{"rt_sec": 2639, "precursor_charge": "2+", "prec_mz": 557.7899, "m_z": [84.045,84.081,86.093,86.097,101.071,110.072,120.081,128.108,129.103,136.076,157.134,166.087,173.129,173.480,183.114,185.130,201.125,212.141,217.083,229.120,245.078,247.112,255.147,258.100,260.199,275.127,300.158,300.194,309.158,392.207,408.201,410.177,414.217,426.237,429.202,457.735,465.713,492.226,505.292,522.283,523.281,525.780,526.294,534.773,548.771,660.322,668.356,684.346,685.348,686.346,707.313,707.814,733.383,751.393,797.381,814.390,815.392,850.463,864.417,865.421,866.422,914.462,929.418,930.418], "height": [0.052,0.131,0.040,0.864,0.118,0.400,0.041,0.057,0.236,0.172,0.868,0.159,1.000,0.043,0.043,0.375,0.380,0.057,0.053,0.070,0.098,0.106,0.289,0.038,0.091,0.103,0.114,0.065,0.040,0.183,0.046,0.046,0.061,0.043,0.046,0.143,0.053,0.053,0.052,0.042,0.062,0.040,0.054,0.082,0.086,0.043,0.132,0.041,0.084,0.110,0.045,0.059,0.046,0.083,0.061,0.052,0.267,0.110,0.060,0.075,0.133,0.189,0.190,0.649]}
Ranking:
1) TVVM(ox)YLHHV [0.99]
Formula: C51H79N13O13S
Error: +1.0 ppm
Intensity explained: 49%
Bond coverage: 6 of 8
Source protein: Homocysteine-responsive endoplasmic reticulum-resident ubiquitin-like domain member 1 protein (HERPUD1, Q15011)
Taxon: Homo sapiens
Stretches of unproven order: T1-V2, H8-V9
Peaks accounted for: immonium L/I 86.097 | immonium H 110.072 | immonium Y 136.076 | a2+ 173.129 | b2-H2O+ 183.114 | b2+ 201.125 | internal VM(ox) 247.112 | y2+ 255.147 | internal HH 275.127 | b3+ 300.194 | y3+ 392.207 | y6++ 408.201 | internal VM(ox)Y 410.177 | internal YLH 414.217 | y7++ 457.735 | y4+ 505.292 | y5+ 668.356 | y6-CH4SO+ 751.393 | y6+ 815.392 | y7-CH4SO+ 850.463 | y7+ 914.462

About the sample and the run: The material is from Homo sapiens. Note that the peptides were measured with no protease digestion. Tandem mass spectra were obtained on Orbitrap Fusion by means of HCD fragmentation.